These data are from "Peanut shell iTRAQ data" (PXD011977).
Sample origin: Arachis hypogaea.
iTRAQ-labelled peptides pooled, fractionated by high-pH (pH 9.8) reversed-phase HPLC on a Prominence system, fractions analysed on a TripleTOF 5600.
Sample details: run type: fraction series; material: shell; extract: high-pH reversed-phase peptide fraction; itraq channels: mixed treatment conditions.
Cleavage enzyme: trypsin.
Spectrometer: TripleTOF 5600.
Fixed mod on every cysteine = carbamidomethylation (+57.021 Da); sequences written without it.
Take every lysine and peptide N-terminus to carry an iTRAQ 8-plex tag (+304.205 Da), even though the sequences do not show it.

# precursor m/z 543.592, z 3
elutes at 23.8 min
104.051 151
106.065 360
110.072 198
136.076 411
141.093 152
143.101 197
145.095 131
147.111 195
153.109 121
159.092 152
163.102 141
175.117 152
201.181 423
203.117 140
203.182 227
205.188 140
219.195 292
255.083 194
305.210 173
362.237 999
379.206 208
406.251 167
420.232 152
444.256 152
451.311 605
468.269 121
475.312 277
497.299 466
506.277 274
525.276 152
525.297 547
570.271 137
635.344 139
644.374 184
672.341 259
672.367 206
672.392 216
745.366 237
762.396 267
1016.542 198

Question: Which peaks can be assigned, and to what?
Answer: imm(M) 104.051 | imm(Y) 136.076 | y1 175.117 | tag ion 305.210 | b1 362.237 | a2 497.299 | y4-64 506.277 | b2 525.297 | y4 570.271 | a3 644.374 | b3 672.367 | y6-64 762.396

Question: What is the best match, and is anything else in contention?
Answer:
- GYFMQQTM[Oxidation]FR	90%
- GYFM[Oxidation]QQTMFR	5%
These differ only in where the modification sits.

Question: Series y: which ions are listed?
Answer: y1 and y4.

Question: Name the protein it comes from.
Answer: Lactoylglutathione lyase (Ahy_A03g016950, A0A445E4T5), residues 77 to 86; number of other genes with the same peptide: 1.

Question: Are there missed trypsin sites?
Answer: None were missed.